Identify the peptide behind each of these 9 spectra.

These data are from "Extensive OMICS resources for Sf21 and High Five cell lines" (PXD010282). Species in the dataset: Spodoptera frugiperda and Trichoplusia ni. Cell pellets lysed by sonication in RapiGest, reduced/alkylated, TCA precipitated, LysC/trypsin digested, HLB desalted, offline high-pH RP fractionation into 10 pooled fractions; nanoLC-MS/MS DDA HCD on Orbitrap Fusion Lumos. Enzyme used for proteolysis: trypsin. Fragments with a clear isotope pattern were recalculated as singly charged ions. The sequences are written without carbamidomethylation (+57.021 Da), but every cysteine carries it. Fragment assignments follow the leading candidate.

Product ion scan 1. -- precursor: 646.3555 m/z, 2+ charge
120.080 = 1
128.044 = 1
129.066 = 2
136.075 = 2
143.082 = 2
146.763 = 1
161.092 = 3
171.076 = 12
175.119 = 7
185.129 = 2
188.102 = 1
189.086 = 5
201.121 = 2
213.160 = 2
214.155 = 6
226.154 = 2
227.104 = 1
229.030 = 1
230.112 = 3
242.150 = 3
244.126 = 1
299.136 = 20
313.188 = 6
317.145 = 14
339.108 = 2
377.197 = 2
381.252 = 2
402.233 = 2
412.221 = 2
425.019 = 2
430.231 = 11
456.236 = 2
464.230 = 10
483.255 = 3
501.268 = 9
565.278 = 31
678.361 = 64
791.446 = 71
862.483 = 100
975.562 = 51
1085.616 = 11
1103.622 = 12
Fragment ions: 175.119 -> y1 +R, 377.197 -> y3 +MA, 464.230 -> y4 +S, 565.278 -> y5 +T, 678.361 -> y6 +L, 791.446 -> y7 +I, 862.483 -> y8 +A, 975.562 -> y9 +L, 1103.622 -> y10 +Q, 189.086 -> b2 +ST, 317.145 -> b3 +Q, 430.231 -> b4 +L, 501.268 -> b5 +A, 1085.616 -> y10-H2O, 171.076 -> b2-H2O, 299.136 -> b3-H2O, 412.221 -> b4-H2O, 483.255 -> b5-H2O, 161.092 -> a2, 402.233 -> a4, 185.129 -> internal-LA, 214.155 -> internal-QL-CO, 230.112 -> internal-TQ, 242.150 -> internal-QL, 313.188 -> internal-QLA
Shortlist:
1. STQLAILTSMAR (0.99)
Error: -0.1 ppm
Intensity explained: 95%
Bonds covered: 9 of 11
Neutral mass: 1290.696 Da

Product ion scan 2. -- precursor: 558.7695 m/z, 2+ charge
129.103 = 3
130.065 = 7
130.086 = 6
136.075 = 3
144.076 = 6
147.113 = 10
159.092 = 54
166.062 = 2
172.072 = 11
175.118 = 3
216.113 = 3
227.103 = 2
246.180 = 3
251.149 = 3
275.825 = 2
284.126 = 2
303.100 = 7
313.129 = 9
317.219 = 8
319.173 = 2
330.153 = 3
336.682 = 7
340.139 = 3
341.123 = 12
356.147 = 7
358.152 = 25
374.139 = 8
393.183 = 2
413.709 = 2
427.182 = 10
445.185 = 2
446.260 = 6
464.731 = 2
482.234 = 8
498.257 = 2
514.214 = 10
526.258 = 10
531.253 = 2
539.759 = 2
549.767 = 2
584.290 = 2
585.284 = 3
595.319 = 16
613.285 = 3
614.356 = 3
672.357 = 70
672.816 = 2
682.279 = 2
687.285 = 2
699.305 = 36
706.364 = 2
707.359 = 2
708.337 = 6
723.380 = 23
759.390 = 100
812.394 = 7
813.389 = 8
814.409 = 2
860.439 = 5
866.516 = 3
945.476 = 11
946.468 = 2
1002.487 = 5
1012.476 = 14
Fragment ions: 147.113 -> y1 +K, 246.180 -> y2 +V, 317.219 -> y3 +A, 446.260 -> y4 +E, 672.357 -> y6 +PE, 336.682 -> y6(2+), 759.390 -> y7 +S, 945.476 -> y8 +W, 1002.487 -> y9 +G, 172.072 -> b2 +NG, 358.152 -> b3 +W, 445.185 -> b4 +S, 129.103 -> y1-H2O, 130.086 -> y1-NH3, 340.139 -> b3-H2O, 341.123 -> b3-NH3, 144.076 -> a2, 330.153 -> a3, 549.767 -> prec-H2O(2+), 227.103 -> internal-PE, 356.147 -> internal-PEE, 427.182 -> internal-PEEA, 159.092 -> W immonium
Shortlist:
1. NGWSPEEAVK (0.99)
Error: -0.3 ppm
Intensity explained: 61%
Bonds covered: 8 of 9
Neutral mass: 1115.524 Da

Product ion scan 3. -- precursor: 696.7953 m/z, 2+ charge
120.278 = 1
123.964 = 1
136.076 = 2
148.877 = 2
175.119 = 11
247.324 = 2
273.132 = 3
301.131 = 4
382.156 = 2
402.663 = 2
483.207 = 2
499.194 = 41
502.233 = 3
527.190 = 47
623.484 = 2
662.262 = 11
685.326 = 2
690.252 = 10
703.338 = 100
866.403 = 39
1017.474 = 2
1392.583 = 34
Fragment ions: 175.119 -> y1 +R, 703.338 -> y6, 866.403 -> y7 +Y, 502.233 -> y8(2+) +H, 527.190 -> b4, 690.252 -> b5 +Y, 685.326 -> y6-H2O, 499.194 -> a4, 662.262 -> a5, 1392.583 -> prec, 273.132 -> internal-YH-CO, 301.131 -> internal-YH, 136.076 -> Y immonium
Shortlist:
1. (pyro)-QDYHYPSQTDR (0.90)
Error: +1.3 ppm
Intensity explained: 95%
Bonds covered: 4 of 10
Neutral mass: 1391.576 Da

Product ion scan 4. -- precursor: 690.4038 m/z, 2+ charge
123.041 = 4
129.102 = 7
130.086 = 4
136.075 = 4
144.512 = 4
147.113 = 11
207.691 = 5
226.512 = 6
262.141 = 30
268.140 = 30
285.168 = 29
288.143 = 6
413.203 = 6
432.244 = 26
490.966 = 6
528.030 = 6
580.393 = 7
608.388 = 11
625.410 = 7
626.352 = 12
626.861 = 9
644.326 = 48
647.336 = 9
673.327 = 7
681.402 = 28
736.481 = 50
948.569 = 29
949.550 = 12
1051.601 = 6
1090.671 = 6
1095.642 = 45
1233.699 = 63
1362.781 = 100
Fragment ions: 147.113 -> y1 +K, 262.141 -> y2 +D, 432.244 -> y4 +GL, 644.326 -> y6 +PD, 1095.642 -> y10, 285.168 -> b2 +QR, 608.388 -> b5 +PLL, 736.481 -> b6 +K, 948.569 -> b8 +PD, 1233.699 -> b11 +GLD, 129.102 -> y1-H2O, 130.086 -> y1-NH3, 268.140 -> b2-NH3, 580.393 -> a5, 681.402 -> prec-H2O(2+)
Shortlist:
1. QRPLLKPDGLDK (0.99)
Error: -0.1 ppm
Intensity explained: 66%
Bonds covered: 6 of 11
Neutral mass: 1378.793 Da

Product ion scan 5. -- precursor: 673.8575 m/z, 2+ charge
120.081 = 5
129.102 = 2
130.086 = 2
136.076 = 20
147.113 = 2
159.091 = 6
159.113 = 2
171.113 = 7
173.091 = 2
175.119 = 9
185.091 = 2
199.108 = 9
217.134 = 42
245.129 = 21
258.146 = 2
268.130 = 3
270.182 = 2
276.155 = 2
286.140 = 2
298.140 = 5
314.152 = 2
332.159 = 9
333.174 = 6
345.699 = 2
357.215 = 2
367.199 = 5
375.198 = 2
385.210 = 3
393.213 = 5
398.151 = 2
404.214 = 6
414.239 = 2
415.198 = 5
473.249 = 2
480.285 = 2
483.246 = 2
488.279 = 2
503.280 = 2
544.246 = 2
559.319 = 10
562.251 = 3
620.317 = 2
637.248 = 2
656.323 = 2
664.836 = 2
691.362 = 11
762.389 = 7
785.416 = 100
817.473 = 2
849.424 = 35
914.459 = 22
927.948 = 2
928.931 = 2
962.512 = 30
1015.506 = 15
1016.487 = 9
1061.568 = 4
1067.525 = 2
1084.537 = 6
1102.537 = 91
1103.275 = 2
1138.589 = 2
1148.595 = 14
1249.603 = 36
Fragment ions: 175.119 -> y1 +R, 473.249 -> y5, 620.317 -> y6 +F, 691.362 -> y7 +A, 762.389 -> y8 +A, 849.424 -> y9 +S, 962.512 -> y10 +L, 1061.568 -> y11 +V, 1148.595 -> y12 +S, 199.108 -> b2 +TP, 286.140 -> b3 +S, 385.210 -> b4 +V, 268.130 -> b3-H2O, 367.199 -> b4-H2O, 480.285 -> b5-H2O, 171.113 -> a2, 258.146 -> a3, 357.215 -> a4, 120.081 -> F immonium
Shortlist:
1. TPSVLSAAFGGSPR (0.99)
Error: +1.1 ppm
Intensity explained: 25%
Bonds covered: 9 of 13
Neutral mass: 1345.700 Da

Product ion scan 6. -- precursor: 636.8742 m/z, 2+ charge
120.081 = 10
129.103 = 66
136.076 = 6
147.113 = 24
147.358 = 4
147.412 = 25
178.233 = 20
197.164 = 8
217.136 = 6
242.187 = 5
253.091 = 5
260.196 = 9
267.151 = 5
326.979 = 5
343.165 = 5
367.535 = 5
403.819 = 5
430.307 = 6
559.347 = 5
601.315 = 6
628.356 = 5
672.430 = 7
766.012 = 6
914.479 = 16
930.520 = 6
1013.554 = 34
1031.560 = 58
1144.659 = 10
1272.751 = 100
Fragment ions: 147.113 -> y1 +K, 260.196 -> y2 +I, 430.307 -> y4 +AV, 559.347 -> y5 +E, 672.430 -> y6 +I, 930.520 -> y8 +EE, 1031.560 -> y9 +T, 1144.659 -> y10 +L, 242.187 -> b2 +KL, 601.315 -> b5 +TEE, 914.479 -> b8 +IEA, 1013.554 -> b9 +V, 129.103 -> y1-H2O, 628.356 -> prec-NH3(2+), 1272.751 -> prec
Shortlist:
1. KLTEEIEAVIK (0.99)
Error: +0.1 ppm
Intensity explained: 76%
Bonds covered: 9 of 10
Neutral mass: 1271.734 Da

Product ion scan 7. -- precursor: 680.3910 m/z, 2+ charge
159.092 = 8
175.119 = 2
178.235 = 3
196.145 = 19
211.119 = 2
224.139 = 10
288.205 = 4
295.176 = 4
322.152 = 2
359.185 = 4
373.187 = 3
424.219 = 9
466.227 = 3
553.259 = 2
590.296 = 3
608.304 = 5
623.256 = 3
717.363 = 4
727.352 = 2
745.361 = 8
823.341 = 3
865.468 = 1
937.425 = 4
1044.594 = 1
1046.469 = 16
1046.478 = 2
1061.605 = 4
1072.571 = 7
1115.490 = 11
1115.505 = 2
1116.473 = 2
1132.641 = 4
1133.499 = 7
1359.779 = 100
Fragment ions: 175.119 -> y1 +R, 288.205 -> y2 +L, 865.468 -> y7, 1061.605 -> y9 +PV, 1132.641 -> y10 +A, 1072.571 -> b10, 211.119 -> b2-NH3, 1359.779 -> prec
Shortlist:
1. ARAPVTFLSELR (0.90)
Error: +0.3 ppm
Intensity explained: 47%
Bonds covered: 5 of 11
Neutral mass: 1358.767 Da

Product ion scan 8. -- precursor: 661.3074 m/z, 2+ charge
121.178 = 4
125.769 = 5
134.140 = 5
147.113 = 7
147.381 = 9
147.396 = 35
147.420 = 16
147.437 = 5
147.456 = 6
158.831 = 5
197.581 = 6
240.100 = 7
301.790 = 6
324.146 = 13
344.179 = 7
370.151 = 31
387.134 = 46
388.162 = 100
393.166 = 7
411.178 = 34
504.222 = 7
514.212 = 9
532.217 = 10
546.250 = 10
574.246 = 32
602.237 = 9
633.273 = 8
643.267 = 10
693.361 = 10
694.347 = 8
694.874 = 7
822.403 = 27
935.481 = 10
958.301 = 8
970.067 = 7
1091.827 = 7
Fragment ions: 147.113 -> y1 +K, 693.361 -> y6, 822.403 -> y7 +E, 935.481 -> y8 +I, 240.100 -> b2 +(pyro)-QQ, 387.134 -> b3 +M(ox), 344.179 -> internal-IET
Shortlist:
1. (pyro)-QQM(ox)IETQM(ox)AVK (0.98)
Error: -3.9 ppm
Intensity explained: 21%
Bonds covered: 5 of 10
Neutral mass: 1320.600 Da

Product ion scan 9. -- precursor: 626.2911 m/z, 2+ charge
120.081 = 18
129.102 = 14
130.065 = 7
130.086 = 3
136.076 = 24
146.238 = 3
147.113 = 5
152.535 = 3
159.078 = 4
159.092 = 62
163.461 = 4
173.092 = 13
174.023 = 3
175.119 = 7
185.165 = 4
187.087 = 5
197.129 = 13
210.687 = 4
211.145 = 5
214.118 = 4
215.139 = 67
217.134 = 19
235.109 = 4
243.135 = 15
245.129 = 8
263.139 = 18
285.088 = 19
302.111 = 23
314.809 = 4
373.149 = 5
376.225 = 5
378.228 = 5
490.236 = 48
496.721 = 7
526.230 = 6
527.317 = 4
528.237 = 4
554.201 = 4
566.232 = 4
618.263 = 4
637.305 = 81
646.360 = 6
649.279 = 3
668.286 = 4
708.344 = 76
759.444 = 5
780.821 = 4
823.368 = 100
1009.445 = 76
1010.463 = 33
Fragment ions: 175.119 -> y1 +R, 490.236 -> y4 +SNN, 637.305 -> y5 +F, 708.344 -> y6 +A, 823.368 -> y7 +D, 1009.445 -> y8 +W, 243.135 -> b2 +EI, 526.230 -> b4-H2O, 215.139 -> a2, 235.109 -> internal-FS, 373.149 -> internal-WDA, 120.081 -> F immonium, 159.092 -> W immonium
Shortlist:
1. EIWDAFSNNR (0.99)
Error: -0.3 ppm
Intensity explained: 65%
Bonds covered: 6 of 9
Neutral mass: 1250.568 Da